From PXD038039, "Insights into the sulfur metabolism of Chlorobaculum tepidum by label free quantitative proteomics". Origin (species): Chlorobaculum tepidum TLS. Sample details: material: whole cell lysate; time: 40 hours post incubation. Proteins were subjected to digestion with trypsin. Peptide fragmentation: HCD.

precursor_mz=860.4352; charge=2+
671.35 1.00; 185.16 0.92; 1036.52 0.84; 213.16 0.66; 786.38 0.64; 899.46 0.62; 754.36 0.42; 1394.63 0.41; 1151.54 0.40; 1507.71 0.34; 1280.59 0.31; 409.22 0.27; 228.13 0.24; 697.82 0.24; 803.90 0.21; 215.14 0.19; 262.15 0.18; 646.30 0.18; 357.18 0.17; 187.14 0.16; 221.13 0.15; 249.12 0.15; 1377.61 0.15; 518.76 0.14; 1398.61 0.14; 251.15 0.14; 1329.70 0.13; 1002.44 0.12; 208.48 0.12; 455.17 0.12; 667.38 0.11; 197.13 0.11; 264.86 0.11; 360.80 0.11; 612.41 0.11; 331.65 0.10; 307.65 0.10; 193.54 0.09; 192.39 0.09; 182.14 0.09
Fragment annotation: 262.15 -> y2; 409.22 -> y3; 671.35 -> y5; 786.38 -> y6; 899.46 -> y7; 1036.52 -> y8; 518.76 -> y8²⁺; 1151.54 -> y9; 1280.59 -> y10; 1394.63 -> y11; 697.82 -> y11²⁺; 1507.71 -> y12; 754.36 -> y12²⁺; 803.90 -> y13²⁺; 213.16 -> b2; 1377.61 -> y11-NH3; 185.16 -> a2; 228.13 -> internal LN; 251.15 -> internal HL; 357.18 -> internal LNE
Match: IVLNEDHLDYVFSR - 0.99
Modifications: none; Cleavages seen: 11 of 13; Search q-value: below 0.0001; From protein: Uncharacterized protein (CT0880, Q8KE13); Protein positions: 389-402; Species: Chlorobaculum tepidum; Observed mass: 1718.856 Da; Residues the ladder does not order: Y10-V11, S13-R14